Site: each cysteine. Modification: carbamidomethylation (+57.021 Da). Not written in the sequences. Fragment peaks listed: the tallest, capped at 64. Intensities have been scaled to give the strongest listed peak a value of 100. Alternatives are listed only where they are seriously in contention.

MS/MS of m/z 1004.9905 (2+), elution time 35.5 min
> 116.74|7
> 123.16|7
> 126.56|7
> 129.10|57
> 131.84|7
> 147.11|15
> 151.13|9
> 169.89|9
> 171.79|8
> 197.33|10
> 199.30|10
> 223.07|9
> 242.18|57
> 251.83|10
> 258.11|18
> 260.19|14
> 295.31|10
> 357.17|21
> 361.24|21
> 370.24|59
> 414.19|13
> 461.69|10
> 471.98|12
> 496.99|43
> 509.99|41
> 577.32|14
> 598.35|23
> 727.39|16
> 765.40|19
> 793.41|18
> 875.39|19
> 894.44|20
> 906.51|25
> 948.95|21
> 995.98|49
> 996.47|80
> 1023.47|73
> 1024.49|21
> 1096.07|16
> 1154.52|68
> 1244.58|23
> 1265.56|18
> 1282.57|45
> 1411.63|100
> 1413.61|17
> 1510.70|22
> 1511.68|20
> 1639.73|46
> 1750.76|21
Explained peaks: y1 +K (147.11) | y2 +L (260.19) | y3 +T (361.24) | y5 +SE (577.32) | y7 +ST (765.40) | y8 +E (894.44) | y9 +E (1023.47) | y10 +M (1154.52) | y11 +Q (1282.57) | y12 +E (1411.63) | y13 +V (1510.70) | y14 +E (1639.73) | b2 +LK (242.18) | b3 +Q (370.24) | b5 +EV (598.35) | b6 +E (727.39) | b10 (1244.58) | b15^2+ (875.39) | y1-H2O (129.10) | y11-NH3 (1265.56) | y15-NH3 (1750.76) | parent-H2O^2+ (995.98) | parent-NH3^2+ (996.47) | internal QE (258.11) | internal QEV (357.17)
Best candidate: LKQEVEQMEESTSETLK (prob. 99%)
Formula: C83H141N21O34S | Calculated monoisotopic mass: 2007.9671 Da | Bonds covered: 13 of 16 | From protein: Axonemal dynein light chain domain-containing protein 1 (AXDND1, Q5T1B0) | Location: 466-482

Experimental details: The sample was taken from Homo sapiens. The protease used was trypsin. Ion dissociation was performed by HCD.